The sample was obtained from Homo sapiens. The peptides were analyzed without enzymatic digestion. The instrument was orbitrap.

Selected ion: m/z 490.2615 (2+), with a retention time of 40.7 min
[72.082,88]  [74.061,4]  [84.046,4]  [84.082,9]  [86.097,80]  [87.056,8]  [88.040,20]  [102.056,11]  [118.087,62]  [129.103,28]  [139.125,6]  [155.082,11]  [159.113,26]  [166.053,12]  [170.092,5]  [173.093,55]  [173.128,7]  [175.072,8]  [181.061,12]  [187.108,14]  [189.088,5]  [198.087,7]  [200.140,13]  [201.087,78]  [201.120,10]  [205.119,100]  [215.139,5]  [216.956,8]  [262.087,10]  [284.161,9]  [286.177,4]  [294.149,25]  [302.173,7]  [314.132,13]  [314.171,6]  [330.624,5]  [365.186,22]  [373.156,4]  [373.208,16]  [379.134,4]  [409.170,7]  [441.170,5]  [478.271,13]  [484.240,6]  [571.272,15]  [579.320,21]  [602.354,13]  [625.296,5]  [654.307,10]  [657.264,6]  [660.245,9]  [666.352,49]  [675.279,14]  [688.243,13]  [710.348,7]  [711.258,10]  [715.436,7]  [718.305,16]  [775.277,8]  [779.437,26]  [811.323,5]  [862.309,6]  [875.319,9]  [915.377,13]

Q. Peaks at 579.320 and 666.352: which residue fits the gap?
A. The step is 87.032; serine (S) has residue mass 87.032 and matches it.

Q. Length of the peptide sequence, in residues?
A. Residue count: 9.

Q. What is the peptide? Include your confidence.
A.
- AEISTLAKM(+15.99) (secure)

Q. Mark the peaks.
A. imm(T) (74.061); imm(E-H2O) (84.046); imm(K-NH3) (84.082); imm(L/I) (86.097); imm(E) (102.056); y1 (166.053); a2 (173.093); b2 (201.087); internal-IST-H2O (284.161); a3 (286.177); y2 (294.149); internal-IST (302.173); b3 (314.171); y3 (365.186); internal-STLA (373.208); y4 (478.271); b5-H2O (484.240); y5 (579.320); y6-CH4SO (602.354); y6 (666.352); y7-CH4SO (715.436); y7 (779.437)

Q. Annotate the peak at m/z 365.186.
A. The m/z 365.186 peak is y3, meaning the last 3 residues (AKM), charge 1+.